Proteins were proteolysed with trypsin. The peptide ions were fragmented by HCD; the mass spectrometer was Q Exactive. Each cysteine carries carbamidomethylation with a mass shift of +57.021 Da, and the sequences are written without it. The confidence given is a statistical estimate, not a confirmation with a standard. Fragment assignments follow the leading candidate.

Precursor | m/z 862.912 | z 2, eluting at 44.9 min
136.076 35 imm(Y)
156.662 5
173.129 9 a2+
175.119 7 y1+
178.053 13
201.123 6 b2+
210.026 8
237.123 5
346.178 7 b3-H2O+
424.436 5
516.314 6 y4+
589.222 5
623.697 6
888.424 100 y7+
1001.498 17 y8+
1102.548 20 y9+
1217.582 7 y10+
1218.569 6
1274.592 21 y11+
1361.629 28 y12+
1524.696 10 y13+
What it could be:
- VTYSGDTLPCDELVR (99%)
PTMs: only the fixed ones | Formula: C73H117N19O27S | Calculated mass: 1723.8087 Da | Bond coverage: 9 of 14 | Observed mass: 1723.809 Da